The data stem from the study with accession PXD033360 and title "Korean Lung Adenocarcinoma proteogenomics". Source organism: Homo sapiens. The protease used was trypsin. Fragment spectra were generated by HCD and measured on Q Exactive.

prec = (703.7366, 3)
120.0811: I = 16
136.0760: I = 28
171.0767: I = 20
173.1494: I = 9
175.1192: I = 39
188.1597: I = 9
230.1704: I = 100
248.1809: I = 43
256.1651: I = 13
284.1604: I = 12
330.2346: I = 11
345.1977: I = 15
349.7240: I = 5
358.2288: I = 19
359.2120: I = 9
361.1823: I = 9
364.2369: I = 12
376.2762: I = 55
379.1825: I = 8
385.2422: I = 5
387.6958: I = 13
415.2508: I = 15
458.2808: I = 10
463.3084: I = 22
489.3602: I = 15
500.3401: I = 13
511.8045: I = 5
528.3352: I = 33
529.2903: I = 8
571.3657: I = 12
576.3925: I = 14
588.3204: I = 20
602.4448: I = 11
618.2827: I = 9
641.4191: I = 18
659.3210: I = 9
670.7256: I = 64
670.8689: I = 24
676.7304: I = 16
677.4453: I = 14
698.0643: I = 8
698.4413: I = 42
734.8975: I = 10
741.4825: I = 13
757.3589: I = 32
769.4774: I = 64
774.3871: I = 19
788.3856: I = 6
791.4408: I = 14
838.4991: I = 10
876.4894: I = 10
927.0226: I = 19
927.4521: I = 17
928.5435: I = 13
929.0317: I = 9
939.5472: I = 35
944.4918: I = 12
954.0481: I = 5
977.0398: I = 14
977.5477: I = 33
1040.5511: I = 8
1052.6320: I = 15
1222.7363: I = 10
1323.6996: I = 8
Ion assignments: 175.1192 [y(1)], 230.1704 [cleaved tag], 330.2346 [a(1)], 358.2288 [b(1)], 641.4191 [b(4)], 698.0643 [p-NH3^3], 698.4413 [b(5)], 734.8975 [y(12)^2], 838.4991 [b(13)^2], 876.4894 [y(15)^2]
ID: [TMT6plex]-QILGGMDLLLVHRQMR [highly likely, 90%]; [TMT6plex]-QIGLGMDLLLVHRQMR [less likely, 5%]
The order of two neighbouring residues is in doubt.
Modifications: a TMT 6/10/11-plex tag on the N-terminus
Calculated mass: 2108.1914 Da
Intensity explained: 22%
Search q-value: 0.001
Organism: Homo sapiens
Precursor neutral mass: 2108.188 Da